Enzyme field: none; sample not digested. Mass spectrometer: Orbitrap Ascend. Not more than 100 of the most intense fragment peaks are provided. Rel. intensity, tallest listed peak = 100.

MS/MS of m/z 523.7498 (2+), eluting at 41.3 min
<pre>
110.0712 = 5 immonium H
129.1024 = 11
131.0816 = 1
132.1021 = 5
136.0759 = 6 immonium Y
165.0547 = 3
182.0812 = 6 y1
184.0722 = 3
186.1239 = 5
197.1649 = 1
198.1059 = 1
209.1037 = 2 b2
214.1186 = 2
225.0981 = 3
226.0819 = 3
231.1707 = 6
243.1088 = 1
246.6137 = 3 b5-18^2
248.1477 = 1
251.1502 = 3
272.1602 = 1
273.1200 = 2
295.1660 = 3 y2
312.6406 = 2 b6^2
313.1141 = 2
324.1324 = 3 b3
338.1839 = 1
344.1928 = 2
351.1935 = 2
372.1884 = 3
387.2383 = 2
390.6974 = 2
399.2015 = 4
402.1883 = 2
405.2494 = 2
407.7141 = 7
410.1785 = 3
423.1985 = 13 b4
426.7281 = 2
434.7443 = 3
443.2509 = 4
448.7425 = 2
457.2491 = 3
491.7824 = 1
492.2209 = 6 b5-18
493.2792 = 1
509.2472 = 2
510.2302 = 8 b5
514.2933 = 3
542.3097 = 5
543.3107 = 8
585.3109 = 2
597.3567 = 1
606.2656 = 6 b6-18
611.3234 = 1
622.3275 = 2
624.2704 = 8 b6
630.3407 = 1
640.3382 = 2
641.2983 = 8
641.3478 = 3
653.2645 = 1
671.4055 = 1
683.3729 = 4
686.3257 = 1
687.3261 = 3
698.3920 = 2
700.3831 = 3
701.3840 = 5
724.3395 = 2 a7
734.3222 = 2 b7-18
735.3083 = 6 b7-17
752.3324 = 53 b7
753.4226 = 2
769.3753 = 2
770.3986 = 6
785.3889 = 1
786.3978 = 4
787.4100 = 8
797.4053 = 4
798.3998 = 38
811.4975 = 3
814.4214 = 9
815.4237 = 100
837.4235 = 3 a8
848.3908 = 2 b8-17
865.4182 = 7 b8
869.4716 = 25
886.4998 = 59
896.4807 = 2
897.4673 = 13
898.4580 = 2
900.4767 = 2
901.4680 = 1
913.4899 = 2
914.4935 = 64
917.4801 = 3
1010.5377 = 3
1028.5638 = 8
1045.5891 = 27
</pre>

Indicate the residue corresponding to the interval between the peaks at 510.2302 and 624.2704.
The gap is 114.0402, which matches asparagine (N), residue mass 114.0429.

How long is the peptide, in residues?
Residue count: 9.

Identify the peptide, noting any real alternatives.
HADVSNQLY
How sure: secure, 99%
Likely interfering peptide: KYIHSANVL [z=2] - 132.1021 [y1]; 231.1707 [y2]; 405.2494 [b3]; 542.3097 [b4]; 640.3382 [y6]; 753.4226 [y7]; 814.4214 [b7]; 913.4899 [b8]